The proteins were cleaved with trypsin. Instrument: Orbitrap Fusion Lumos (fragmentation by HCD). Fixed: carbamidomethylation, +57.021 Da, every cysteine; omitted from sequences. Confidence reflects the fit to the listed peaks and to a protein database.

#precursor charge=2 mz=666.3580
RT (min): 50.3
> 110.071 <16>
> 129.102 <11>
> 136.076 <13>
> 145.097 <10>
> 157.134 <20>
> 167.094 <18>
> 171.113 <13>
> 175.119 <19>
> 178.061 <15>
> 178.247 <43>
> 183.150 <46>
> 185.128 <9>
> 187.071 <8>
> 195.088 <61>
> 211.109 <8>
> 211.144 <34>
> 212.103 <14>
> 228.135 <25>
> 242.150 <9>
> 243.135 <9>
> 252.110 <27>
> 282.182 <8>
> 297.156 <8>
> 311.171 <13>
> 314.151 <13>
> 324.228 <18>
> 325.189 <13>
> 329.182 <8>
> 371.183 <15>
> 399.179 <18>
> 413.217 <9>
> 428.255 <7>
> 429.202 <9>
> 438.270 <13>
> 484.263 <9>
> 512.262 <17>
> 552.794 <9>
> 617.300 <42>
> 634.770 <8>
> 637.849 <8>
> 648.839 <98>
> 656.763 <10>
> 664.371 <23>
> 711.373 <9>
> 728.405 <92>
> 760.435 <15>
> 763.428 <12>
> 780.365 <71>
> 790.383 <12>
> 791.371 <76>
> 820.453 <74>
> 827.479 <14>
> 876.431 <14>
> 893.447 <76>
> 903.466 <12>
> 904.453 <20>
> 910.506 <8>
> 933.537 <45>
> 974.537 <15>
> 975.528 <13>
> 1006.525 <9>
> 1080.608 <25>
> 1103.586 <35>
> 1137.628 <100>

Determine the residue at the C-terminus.
It is arginine (R).

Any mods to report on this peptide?
No.

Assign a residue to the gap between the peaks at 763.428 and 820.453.
Observed difference: 57.025. Matching residue: glycine (G). Residue mass: 57.021.

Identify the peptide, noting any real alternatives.
GHGFLGVTLSSTR
Confidence: high

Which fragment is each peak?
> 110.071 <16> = imm. H
> 129.102 <11> = n/a
> 136.076 <13> = n/a
> 145.097 <10> = n/a
> 157.134 <20> = n/a
> 167.094 <18> = a2
> 171.113 <13> = n/a
> 175.119 <19> = y1
> 178.061 <15> = n/a
> 178.247 <43> = n/a
> 183.150 <46> = n/a
> 185.128 <9> = n/a
> 187.071 <8> = n/a
> 195.088 <61> = b2
> 211.109 <8> = n/a
> 211.144 <34> = n/a
> 212.103 <14> = n/a
> 228.135 <25> = n/a
> 242.150 <9> = n/a
> 243.135 <9> = n/a
> 252.110 <27> = b3
> 282.182 <8> = n/a
> 297.156 <8> = n/a
> 311.171 <13> = n/a
> 314.151 <13> = n/a
> 324.228 <18> = n/a
> 325.189 <13> = n/a
> 329.182 <8> = n/a
> 371.183 <15> = a4
> 399.179 <18> = b4
> 413.217 <9> = n/a
> 428.255 <7> = n/a
> 429.202 <9> = n/a
> 438.270 <13> = n/a
> 484.263 <9> = n/a
> 512.262 <17> = b5
> 552.794 <9> = n/a
> 617.300 <42> = n/a
> 634.770 <8> = n/a
> 637.849 <8> = y12++
> 648.839 <98> = n/a
> 656.763 <10> = n/a
> 664.371 <23> = y6
> 711.373 <9> = n/a
> 728.405 <92> = n/a
> 760.435 <15> = n/a
> 763.428 <12> = y7
> 780.365 <71> = n/a
> 790.383 <12> = n/a
> 791.371 <76> = n/a
> 820.453 <74> = y8
> 827.479 <14> = n/a
> 876.431 <14> = n/a
> 893.447 <76> = n/a
> 903.466 <12> = n/a
> 904.453 <20> = n/a
> 910.506 <8> = n/a
> 933.537 <45> = y9
> 974.537 <15> = n/a
> 975.528 <13> = n/a
> 1006.525 <9> = n/a
> 1080.608 <25> = y10
> 1103.586 <35> = n/a
> 1137.628 <100> = y11

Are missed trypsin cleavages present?
Zero missed sites.

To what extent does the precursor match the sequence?
Computed m/z 666.3570, giving +1.6 ppm error.

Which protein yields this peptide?
Aminotransferase (Moth_1785, Q2RHK3), residues 441 to 453 (other genes whose proteins hold it: 1).